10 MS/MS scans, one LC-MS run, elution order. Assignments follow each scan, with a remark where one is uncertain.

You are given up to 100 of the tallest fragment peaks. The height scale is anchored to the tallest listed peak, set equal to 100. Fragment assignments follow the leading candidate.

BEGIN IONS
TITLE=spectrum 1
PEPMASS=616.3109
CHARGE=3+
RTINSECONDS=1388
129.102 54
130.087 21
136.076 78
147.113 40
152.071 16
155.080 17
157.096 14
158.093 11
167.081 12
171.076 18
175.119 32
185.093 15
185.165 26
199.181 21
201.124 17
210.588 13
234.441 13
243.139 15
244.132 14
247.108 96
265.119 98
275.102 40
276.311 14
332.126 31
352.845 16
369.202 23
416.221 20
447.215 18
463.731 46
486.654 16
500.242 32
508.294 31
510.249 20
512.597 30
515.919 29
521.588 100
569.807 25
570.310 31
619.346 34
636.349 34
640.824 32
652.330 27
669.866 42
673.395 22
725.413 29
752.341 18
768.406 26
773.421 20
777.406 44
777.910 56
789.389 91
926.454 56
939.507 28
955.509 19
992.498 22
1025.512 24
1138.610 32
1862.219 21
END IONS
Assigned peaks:
mz,ion
129.102,y1-18
130.087,y1-17
136.076,immonium Y
147.113,y1
201.124,internal TV
265.119,a2
275.102,b2-18
332.126,b3-18
463.731,y8^2
569.807,y10^2
570.310,y10^2+i
619.346,y11^2
652.330,y6
669.866,y12^2
768.406,y15-18^2
777.406,y15^2
777.910,y15^2+i
789.389,y7
926.454,y8
1025.512,y9
1138.610,y10
Peptide matches:
- EYGGTTVLVHHDSGFVK picked at isotope +1, probability 0.99
Monoisotopic mass: 1844.9057 Da
Bond coverage: 9 of 16

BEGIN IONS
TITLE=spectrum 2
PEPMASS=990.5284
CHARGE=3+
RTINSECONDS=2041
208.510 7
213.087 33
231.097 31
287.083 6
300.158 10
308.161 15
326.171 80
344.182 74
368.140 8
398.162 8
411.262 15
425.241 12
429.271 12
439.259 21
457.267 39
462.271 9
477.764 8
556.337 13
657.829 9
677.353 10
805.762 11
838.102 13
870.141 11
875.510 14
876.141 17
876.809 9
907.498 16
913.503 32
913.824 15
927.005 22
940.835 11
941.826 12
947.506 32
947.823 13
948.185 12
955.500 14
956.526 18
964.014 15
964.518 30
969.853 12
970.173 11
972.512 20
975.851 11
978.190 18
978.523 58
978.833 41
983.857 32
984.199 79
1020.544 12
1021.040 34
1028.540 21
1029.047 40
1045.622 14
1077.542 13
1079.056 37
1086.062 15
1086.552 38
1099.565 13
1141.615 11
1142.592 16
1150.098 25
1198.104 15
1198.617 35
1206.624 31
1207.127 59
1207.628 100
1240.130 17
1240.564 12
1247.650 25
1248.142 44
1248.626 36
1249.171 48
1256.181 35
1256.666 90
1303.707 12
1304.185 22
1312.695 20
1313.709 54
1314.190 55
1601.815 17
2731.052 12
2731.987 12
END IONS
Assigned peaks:
mz,ion
213.087,b2-18
231.097,b2
300.158,internal EGI
326.171,b3-18
344.182,b3
429.271,a4
439.259,b4-18
457.267,b4
462.271,y4
556.337,b5
875.510,y8
876.141,y25^3
913.503,b8
927.005,y18-18^2
964.518,y19^2
1020.544,y20-17^2
1029.047,y20^2
1045.622,y10
1077.542,y21-18^2
1086.552,y21^2
1099.565,b10
1141.615,y22-18^2
1198.617,y23-18^2
1207.628,y23^2
1248.142,y24-18^2
1313.709,y25^2
Peptide matches:
- ETIIVNKDEGPRP(+15.99)GTTAEGISGLRPAFK, probability 0.35

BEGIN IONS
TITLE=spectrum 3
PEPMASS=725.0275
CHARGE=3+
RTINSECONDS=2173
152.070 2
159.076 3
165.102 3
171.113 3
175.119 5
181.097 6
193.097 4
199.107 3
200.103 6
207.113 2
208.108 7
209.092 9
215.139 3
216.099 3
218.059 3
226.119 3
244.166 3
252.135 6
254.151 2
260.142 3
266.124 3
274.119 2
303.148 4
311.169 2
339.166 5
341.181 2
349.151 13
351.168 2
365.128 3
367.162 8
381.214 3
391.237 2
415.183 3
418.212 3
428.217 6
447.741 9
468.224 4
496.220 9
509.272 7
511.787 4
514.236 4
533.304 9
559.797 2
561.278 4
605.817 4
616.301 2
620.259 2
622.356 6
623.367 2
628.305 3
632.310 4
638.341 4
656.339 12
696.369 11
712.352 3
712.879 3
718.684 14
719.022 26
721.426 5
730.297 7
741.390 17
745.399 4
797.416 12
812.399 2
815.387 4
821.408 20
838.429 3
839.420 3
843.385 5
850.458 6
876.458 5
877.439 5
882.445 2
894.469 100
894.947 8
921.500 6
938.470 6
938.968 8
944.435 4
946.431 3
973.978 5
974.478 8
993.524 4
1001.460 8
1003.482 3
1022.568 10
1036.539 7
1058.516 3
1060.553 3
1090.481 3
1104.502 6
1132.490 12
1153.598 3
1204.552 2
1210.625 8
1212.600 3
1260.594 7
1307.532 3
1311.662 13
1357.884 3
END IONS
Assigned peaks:
mz,ion
159.076,internal AS
171.113,internal GI
175.119,y1
181.097,internal PT-18
199.107,internal PT
208.108,b2-18
209.092,b2-17
215.139,internal IT
218.059,internal C(+57.02)G
226.119,b2
260.142,internal MK
365.128,internal FC(+57.02)G
367.162,b4-17
418.212,internal TGMK
447.741,y8^2
511.787,y9^2
514.236,b5-17
533.304,y5
605.817,y11^2
656.339,y12^2
696.369,y6
712.879,y13^2
718.684,p-18^3
719.022,p-17^3
730.297,b7-18
741.390,y14^2
797.416,y7
812.399,y15-18^2
821.408,y15^2
843.385,b8-18
876.458,y8-18
877.439,y8-17
894.469,y8
894.947,y16^2
938.470,y17^2
938.968,y17^2+i
944.435,b9-18
973.978,y18^2
974.478,y18^2+i
1001.460,b10-18
1022.568,y9
1132.490,b11-18
1153.598,y10
1210.625,y11
1260.594,b12-18
1311.662,y12
Peptide matches:
- QPASFC(+57.02)GITGMKPTYGTISR picked at isotope +1, probability 0.99
Monoisotopic mass: 2171.0503 Da
Bond coverage: 15 of 19

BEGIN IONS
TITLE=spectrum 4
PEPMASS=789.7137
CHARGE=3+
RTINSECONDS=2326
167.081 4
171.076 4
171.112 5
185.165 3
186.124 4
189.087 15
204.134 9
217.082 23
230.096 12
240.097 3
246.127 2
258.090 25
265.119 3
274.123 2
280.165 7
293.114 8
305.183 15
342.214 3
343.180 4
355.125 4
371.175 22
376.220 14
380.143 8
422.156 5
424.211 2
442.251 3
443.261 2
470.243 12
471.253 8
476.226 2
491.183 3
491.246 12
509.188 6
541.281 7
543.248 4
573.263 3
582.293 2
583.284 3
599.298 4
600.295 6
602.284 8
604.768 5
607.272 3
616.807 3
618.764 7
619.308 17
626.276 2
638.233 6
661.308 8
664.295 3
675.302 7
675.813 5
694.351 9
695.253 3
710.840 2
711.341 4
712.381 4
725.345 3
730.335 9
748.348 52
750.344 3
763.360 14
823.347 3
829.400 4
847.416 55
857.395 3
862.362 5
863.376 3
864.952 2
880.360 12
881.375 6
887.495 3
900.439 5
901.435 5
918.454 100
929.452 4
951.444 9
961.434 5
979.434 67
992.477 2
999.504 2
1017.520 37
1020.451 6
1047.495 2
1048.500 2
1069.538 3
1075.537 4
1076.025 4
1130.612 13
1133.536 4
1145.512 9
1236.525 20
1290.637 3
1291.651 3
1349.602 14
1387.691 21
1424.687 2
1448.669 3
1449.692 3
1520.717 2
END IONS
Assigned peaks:
mz,ion
171.112,internal VA
186.124,y2-18
189.087,a2
204.134,y2
217.082,b2
230.096,internal PC(+57.02)-28
246.127,y5^2
258.090,internal PC(+57.02)
265.119,internal EY-28
274.123,internal C(+57.02)L
293.114,internal EY
305.183,y3
342.214,internal GKGV
371.175,internal PC(+57.02)L
376.220,y4
380.143,b3
422.156,internal EYE
424.211,y8^2
470.243,internal VPC(+57.02)L
491.183,b4-18
491.246,y5
509.188,b4
541.281,internal PC(+57.02)LVA
602.284,y6-17
618.764,b11^2
619.308,y6
638.233,b5
675.302,b12^2
694.351,y13^2
695.253,b6
730.335,y7-18
748.348,y7
823.347,b7
829.400,y8-18
847.416,y8
862.362,b8-18
864.952,y17^2
880.360,b8
900.439,y9-18
901.435,y9-17
918.454,y9
951.444,a9
961.434,b9-18
979.434,b9
999.504,y10-18
1017.520,y10
1075.537,y20^2
1130.612,y11
1236.525,b11
1290.637,y12
1291.651,y12+i
1349.602,b12
1387.691,y13
1448.669,b13
Peptide matches:
- SEYEEGKGVPC(+57.02)LVAVEQDATGK picked at isotope +1, probability 0.99
Monoisotopic mass: 2365.1108 Da
Bond coverage: 19 of 21

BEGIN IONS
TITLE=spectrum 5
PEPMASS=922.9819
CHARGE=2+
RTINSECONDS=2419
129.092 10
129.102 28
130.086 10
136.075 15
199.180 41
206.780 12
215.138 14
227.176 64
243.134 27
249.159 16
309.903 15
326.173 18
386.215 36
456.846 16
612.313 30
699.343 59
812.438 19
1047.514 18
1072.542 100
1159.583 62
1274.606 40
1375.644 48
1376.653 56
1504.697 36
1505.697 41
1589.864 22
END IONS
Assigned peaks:
mz,ion
136.075,immonium Y
199.180,a2
215.138,internal LE-28
227.176,b2
243.134,internal LE
386.215,y3
612.313,y5
699.343,y6
812.438,y7
1072.542,y9
1159.583,y10
1274.606,y11
1375.644,y12
1376.653,y12+i
1504.697,y13
1505.697,y13+i
Peptide matches:
- ILLETDSPYLSPEPNR picked at isotope +1, probability 0.99
Monoisotopic mass: 1842.9363 Da
Bond coverage: 10 of 15

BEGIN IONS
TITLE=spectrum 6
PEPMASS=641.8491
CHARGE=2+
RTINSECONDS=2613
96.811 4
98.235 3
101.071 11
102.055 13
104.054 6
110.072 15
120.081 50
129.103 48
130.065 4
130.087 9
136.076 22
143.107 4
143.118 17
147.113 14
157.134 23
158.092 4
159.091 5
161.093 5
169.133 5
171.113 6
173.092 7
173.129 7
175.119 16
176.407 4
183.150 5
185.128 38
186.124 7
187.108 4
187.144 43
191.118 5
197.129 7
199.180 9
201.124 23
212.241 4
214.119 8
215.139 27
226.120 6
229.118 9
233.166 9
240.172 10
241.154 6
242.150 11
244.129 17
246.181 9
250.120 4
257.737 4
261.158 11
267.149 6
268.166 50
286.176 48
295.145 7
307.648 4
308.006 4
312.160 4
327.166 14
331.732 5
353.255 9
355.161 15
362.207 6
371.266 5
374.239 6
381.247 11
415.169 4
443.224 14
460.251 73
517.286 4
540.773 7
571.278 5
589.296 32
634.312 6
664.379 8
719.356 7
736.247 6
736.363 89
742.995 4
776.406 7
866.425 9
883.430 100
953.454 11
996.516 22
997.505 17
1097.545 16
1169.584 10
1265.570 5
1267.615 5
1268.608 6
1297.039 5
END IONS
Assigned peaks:
mz,ion
102.055,immonium E
120.081,immonium F
157.134,a2
158.092,y1-17
173.092,internal AT
175.119,y1
185.128,b2
187.144,internal TL-28
197.129,internal TL-18
215.139,internal TL
233.166,internal LF-28
261.158,internal LF
267.149,internal FF-28
268.166,b3-18
286.176,b3
295.145,internal FF
362.207,internal TLF
381.247,b4-18
443.224,y4-17
460.251,y4
540.773,y9-17^2
571.278,y5-18
589.296,y5
736.363,y6
883.430,y7
996.516,y8
Peptide matches:
- LATLFFEPSTR picked at isotope +1, probability 0.99
Monoisotopic mass: 1280.6765 Da
Bond coverage: 7 of 10

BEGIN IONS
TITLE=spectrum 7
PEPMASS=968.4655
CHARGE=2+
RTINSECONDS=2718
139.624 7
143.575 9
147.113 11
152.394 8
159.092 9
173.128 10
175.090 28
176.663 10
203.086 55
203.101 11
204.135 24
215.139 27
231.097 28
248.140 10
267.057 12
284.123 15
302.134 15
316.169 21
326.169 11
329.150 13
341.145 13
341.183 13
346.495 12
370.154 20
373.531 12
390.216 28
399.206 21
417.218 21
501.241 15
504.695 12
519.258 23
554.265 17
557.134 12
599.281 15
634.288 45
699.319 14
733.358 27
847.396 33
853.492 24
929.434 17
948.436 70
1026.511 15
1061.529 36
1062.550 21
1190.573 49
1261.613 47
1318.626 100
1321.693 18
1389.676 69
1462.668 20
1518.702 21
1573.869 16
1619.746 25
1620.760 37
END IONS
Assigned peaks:
mz,ion
147.113,y1
159.092,immonium W
175.090,a2
203.086,b2
203.101,internal TE-28
204.135,y2
215.139,internal IT
231.097,internal TE
284.123,internal TEA-18
302.134,internal TEA
316.169,b3
390.216,y3
399.206,b4-18
417.218,b4
501.241,y4-18
519.258,y4
599.281,b6-18
634.288,y5
733.358,y6
847.396,y7
948.436,y8
1061.529,y9
1190.573,y10
1261.613,y11
1318.626,y12
1389.676,y13
1518.702,y14
1619.746,y15
1620.760,y15+i
Peptide matches:
- AMITEAGAEITNVDEWGK picked at isotope +1, probability 0.99
Monoisotopic mass: 1933.9091 Da
Bond coverage: 16 of 17

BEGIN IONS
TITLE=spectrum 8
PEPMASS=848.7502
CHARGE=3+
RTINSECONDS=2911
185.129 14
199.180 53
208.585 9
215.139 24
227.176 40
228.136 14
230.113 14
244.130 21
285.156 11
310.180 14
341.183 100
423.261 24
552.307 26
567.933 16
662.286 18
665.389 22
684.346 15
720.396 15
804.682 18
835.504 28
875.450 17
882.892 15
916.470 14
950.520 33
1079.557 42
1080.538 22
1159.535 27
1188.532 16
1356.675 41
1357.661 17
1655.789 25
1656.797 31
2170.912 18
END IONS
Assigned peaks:
mz,ion
185.129,internal LA
199.180,a2
227.176,b2
244.130,internal KD
310.180,y2
341.183,internal KDP
423.261,y3
552.307,y4
665.389,y5
835.504,y7
950.520,y8
1079.557,y9
1356.675,y11
1655.789,y14
1656.797,y14+i
Peptide matches:
- ILASMEKDPSDNYEDGLLELYK picked at isotope +1, probability 0.85
Monoisotopic mass: 2542.2149 Da
Bond coverage: 10 of 21

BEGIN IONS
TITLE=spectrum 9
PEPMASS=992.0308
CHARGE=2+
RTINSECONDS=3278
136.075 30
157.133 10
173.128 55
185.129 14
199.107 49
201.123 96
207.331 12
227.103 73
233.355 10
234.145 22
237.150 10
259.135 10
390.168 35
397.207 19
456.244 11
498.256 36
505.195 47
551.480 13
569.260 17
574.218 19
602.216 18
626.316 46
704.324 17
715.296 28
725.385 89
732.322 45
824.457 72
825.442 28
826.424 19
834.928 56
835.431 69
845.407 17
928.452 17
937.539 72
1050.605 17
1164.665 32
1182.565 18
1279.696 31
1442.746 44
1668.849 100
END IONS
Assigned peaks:
mz,ion
136.075,immonium Y
173.128,a2
199.107,internal PE-28
201.123,b2
227.103,internal PE
234.145,y2
390.168,internal PEY
397.207,y3
456.244,internal DNLL
498.256,y4
505.195,internal PEYD
626.316,y5
725.385,y6
732.322,internal PEYDNL
824.457,y7
834.928,y14^2
835.431,y14^2+i
937.539,y8
1164.665,y10
1279.696,y11
1442.746,y12
1668.849,y14
Peptide matches:
- SLIPEYDNLLVVQTYSK picked at isotope +1, probability 0.99
Monoisotopic mass: 1981.0408 Da
Bond coverage: 12 of 16

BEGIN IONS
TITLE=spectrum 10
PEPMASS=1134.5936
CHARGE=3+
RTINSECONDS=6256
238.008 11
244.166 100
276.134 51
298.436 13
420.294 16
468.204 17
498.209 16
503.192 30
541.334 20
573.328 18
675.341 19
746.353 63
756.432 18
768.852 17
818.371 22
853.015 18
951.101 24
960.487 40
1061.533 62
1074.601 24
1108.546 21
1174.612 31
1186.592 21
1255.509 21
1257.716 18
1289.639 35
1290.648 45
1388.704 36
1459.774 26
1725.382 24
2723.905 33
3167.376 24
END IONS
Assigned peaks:
mz,ion
244.166,y2
276.134,b3
503.192,internal NC(+57.02)LD
675.341,b8
746.353,y6
960.487,y8
1061.533,y9
1174.612,y10
1257.716,b14
1289.639,y11
1290.648,y11+i
1388.704,y12
1459.774,y13
Peptide matches:
- GFAIGSAALTALALFSAYSQAVDLTTINC(+57.02)LDPK picked at isotope +2, probability 0.90
Monoisotopic mass: 3398.7432 Da
Bond coverage: 11 of 32

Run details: The study covers Anaerostipes caccae and Pseudoramibacter alactolyticus. Sample conditions: material: cells; time: mid-exponential phase. Proteolysis was carried out with trypsin. The peptide ions were fragmented by HCD; the mass spectrometer was Q Exactive.